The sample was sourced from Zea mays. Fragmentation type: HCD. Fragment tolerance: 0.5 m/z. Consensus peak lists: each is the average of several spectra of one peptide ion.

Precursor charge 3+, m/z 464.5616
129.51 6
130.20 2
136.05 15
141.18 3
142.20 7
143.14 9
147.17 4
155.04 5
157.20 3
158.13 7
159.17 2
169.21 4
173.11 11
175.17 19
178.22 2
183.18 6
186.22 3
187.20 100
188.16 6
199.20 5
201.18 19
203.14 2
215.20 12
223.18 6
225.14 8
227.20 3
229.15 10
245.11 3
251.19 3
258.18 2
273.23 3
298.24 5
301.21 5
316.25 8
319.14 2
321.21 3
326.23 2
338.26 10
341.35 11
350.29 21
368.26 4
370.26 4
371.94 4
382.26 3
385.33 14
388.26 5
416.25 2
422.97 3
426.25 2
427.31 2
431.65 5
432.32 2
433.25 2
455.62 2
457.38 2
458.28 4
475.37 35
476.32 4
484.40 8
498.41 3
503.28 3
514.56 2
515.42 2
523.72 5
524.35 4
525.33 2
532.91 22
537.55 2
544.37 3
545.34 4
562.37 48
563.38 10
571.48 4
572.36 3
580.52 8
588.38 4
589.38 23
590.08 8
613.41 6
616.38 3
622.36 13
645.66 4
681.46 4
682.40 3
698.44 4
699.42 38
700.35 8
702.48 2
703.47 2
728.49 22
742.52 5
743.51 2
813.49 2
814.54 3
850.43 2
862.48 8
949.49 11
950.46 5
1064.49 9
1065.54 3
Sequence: TLLDSYHSHYR (0.99)
Chemical formula: C62H90N18O19
Bond coverage: 8 of 10
Matched peaks: [(175.17, "y1 +R"), (338.26, "y2 +Y"), (562.37, "y4 +SH"), (699.42, "y5 +H"), (350.29, "y5(2+)"), (862.48, "y6 +Y"), (949.49, "y7 +S"), (1064.49, "y8 +D"), (532.91, "y8(2+)"), (589.38, "y9(2+) +L"), (215.20, "b2 +TL"), (157.20, "y1-H2O"), (158.13, "y1-NH3"), (321.21, "y2-NH3"), (544.37, "y4-H2O"), (545.34, "y4-NH3"), (341.35, "y5-H2O(2+)"), (580.52, "y9-H2O(2+)"), (187.20, "a2"), (475.37, "y3 or y7(2+)"), (136.05, "Y immonium"), (563.38, "y4+i"), (700.35, "y5+i"), (950.46, "y7+i"), (1065.54, "y8+i")]